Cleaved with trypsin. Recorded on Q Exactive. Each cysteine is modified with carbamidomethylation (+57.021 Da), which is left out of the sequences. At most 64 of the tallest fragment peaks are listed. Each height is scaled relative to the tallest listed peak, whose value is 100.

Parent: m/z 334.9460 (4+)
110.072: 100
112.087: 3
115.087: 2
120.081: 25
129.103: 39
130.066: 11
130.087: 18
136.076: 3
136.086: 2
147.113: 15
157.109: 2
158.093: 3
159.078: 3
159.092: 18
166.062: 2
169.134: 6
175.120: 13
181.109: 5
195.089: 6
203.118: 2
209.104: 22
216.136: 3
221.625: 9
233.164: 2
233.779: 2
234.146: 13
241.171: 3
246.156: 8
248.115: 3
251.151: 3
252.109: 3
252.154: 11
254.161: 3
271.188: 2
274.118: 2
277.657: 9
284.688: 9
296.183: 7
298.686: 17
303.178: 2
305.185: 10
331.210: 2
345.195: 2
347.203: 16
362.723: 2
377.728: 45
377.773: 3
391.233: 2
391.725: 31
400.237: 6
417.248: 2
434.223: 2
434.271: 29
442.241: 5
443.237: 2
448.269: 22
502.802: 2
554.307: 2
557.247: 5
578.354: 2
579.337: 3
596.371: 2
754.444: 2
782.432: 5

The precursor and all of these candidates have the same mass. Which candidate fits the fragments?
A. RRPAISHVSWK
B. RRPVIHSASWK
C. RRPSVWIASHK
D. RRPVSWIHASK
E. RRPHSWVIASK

Candidate D.

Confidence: 99%
Peaks accounted for:
110.072  imm H
112.087  imm R-NH3
129.103  y1-H2O
130.087  y1-NH3
147.113  y1
157.109  b2²⁺
159.078  int(AS)
159.092  imm W
181.109  int(HA-CO)
209.104  int(HA)
216.136  y2-H2O
221.625  y4²⁺
234.146  y2
251.151  int(IH)
254.161  int(RP)
274.118  int(SW)
296.183  b2-NH3
298.686  b5²⁺
305.185  y3
391.725  b6²⁺
442.241  y4
448.269  b7²⁺
578.354  b5-H2O
579.337  b5-NH3
596.371  b5
782.432  b6